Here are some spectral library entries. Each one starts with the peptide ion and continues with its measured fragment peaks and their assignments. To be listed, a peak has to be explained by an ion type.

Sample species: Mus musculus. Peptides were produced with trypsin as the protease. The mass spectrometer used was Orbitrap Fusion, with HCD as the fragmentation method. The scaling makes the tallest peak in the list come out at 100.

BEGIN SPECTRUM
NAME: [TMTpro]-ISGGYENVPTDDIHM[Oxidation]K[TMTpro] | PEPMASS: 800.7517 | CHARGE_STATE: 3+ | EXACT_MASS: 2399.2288
| mz | I(rel) (%) | ion |
| :-: | :-: | :-: |
| 102.055 | 25 | immonium E |
| 110.072 | 28 | immonium H |
| 136.076 | 44 | immonium Y |
| 305.215 | 19 | intact tag |
| 336.214 | 32 | y3-CH4SO++ |
| 368.214 | 31 | y3++ |
| 418.302 | 34 | b1 |
| 424.758 | 15 | y4++ |
| 429.164 | 32 | internal PTDD |
| 451.323 | 47 | y1 |
| 505.334 | 42 | b2 |
| 534.361 | 55 | a3 |
| 598.360 | 29 | y2 |
| 619.378 | 49 | b4 |
| 671.419 | 39 | y3-CH4SO |
| 679.305 | 15 | internal PTDDIH |
| 735.416 | 14 | y3 |
| 745.389 | 94 | y10++ |
| 754.447 | 18 | a5 |
| 779.422 | 19 | prec-CH4SO+++ |
| 782.440 | 38 | b5 |
| 911.485 | 47 | b6 |
| 1025.530 | 100 | b7 |
| 1096.602 | 15 | a8 |
| 1124.594 | 68 | b8 |
| 1212.662 | 48 | y8-CH4SO |
| 1276.665 | 18 | y8 |
| 1552.760 | 19 | b12 |
END SPECTRUM
Certainty: firm, 99%